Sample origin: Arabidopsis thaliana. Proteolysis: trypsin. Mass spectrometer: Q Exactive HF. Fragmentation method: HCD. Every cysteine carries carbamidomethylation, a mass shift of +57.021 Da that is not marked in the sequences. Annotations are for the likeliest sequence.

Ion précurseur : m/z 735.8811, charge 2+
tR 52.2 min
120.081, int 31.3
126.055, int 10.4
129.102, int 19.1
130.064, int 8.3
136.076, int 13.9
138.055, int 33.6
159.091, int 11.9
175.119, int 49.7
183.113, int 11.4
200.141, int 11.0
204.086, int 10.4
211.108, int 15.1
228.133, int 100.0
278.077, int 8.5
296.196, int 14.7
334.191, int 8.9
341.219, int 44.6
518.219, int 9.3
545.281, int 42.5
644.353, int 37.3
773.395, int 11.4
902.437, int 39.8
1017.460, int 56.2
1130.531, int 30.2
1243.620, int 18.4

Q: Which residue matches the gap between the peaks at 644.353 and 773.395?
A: Taking the difference yields 129.042, in agreement with glutamate (E), residue mass 129.043.

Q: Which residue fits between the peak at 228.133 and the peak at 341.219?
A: The gap amounts to 113.086; the matching residue is leucine or isoleucine (L/I) at residue mass 113.084.

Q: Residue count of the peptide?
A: 14 residues.

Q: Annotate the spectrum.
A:
y1 +R 175.119
y6 545.281
y7 +V 644.353
y8 +E 773.395
y9 +E 902.437
y10 +D 1017.460
y11 +L 1130.531
y12 +L 1243.620
b2 +IN 228.133
b3 +L 341.219
b2-NH3 211.108
a2 200.141

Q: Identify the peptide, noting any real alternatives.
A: INLLDEEVGAGGQR
Chance of being right: 99%

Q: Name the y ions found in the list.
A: y1, y6, y7, y8, y9, y10, y11 and y12.

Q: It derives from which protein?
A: Protein argonaute 1 (AGO1, O04379), residues 269 to 282 (not unique: other genes encoding it, 2).

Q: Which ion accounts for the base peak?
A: That peak, m/z 228.133, is b2: the first 2 residues (IN), charge 1+.